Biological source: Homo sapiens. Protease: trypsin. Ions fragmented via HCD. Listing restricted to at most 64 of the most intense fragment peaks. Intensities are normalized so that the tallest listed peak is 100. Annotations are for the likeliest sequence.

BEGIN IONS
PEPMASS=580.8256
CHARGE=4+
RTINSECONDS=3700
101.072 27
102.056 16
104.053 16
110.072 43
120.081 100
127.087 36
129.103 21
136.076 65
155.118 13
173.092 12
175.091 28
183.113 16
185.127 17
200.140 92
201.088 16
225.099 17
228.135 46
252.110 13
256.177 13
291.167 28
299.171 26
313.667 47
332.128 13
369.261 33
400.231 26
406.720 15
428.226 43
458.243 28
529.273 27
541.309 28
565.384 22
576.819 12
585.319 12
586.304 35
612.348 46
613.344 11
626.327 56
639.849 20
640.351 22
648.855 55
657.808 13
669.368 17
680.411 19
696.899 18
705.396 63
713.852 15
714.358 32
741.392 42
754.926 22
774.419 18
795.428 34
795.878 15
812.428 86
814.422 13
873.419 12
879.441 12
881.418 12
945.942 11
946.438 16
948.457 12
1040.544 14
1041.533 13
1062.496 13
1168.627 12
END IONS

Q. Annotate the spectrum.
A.
291.167,y3
428.226,y4
541.309,y5
612.348,y6
741.392,y7
812.428,y8
406.720,y8(2+)
576.819,y11(2+)
256.177,b2
369.261,b3
565.384,b5
680.411,b6
795.428,b7
1040.544,b10
1168.627,b11
648.855,b12(2+)
705.396,b13(2+)
754.926,b14(2+)
129.103,y1-18
639.849,b12-18(2+)
101.072,imm Q
102.056,imm E
110.072,imm H
640.351,b12-18(2+) iso1

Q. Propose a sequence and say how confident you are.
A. VRLPVDDSTGKQLVAEAIHSGK
Estimated confidence: secure
Could also be: none found

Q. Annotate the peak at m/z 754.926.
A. m/z: 754.926 | Ion: b14(2+) | Description: the first 14 residues (VRLPVDDSTGKQLV), charge 2+

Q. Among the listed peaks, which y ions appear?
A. y3, y4, y5, y6, y7, y8 and y11.

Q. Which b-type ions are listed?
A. b2, b3, b5, b6, b7, b10, b11, b12, b13 and b14.